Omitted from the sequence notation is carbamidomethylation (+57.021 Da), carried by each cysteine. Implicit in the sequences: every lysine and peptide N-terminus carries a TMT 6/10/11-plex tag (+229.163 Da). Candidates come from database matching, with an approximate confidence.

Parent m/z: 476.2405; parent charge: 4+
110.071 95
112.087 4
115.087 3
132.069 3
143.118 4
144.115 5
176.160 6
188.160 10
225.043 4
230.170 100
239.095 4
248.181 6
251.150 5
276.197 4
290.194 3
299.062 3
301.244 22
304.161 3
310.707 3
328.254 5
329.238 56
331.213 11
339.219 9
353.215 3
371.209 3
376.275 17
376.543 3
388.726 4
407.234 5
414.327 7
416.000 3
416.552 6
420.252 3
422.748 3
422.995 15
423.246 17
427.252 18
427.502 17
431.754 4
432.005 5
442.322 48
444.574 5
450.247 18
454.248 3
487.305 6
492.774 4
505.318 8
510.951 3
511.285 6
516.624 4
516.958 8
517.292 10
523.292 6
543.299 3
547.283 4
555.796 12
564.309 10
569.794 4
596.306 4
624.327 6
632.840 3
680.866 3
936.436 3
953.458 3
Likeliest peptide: VLHS(ph)GS(ph)RDREK (confidence 0.99)
Modifications: phosphorylation on S4 and phosphorylation on S6
Precursor mass error: +0.1 ppm
Matched intensity: 57%
Bonds covered: 7 of 10
From protein: Zinc finger CCCH domain-containing protein 13 (ZC3H13, Q5T200)
Location: 1227-1237
Neutral mass: 1900.933 Da
Assignments:
110.071 95 imm H
112.087 4 imm R-NH3
115.087 3 none
132.069 3 none
143.118 4 none
144.115 5 none
176.160 6 none
188.160 10 none
225.043 4 none
230.170 100 tag ion
239.095 4 none
248.181 6 none
251.150 5 internal LH
276.197 4 none
290.194 3 b3++
299.062 3 none
301.244 22 a1
304.161 3 none
310.707 3 none
328.254 5 none
329.238 56 b1
331.213 11 y3++
339.219 9 none
353.215 3 b5-H3PO4++
371.209 3 none
376.275 17 y1
376.543 3 none
388.726 4 y4++
407.234 5 none
414.327 7 a2
416.000 3 none
416.552 6 none
420.252 3 none
422.748 3 none
422.995 15 none
423.246 17 none
427.252 18 none
427.502 17 none
431.754 4 none
432.005 5 none
442.322 48 b2
444.574 5 none
450.247 18 none
454.248 3 none
487.305 6 y2-H2O
492.774 4 none
505.318 8 y2
510.951 3 none
511.285 6 none
516.624 4 none
516.958 8 none
517.292 10 none
523.292 6 none
543.299 3 none
547.283 4 none
555.796 12 none
564.309 10 none
569.794 4 none
596.306 4 none
624.327 6 none
632.840 3 none
680.866 3 none
936.436 3 none
953.458 3 none

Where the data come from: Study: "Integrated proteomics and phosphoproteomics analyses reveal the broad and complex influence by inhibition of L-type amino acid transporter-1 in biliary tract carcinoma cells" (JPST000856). The sample was sourced from Homo sapiens. Recorded for this sample: strain: KKU-100; material: biliary tract cancer cells; extract: IMAC phosphopeptide enrichment. Digestion: trypsin. The experiment used Q Exactive as its mass spectrometer.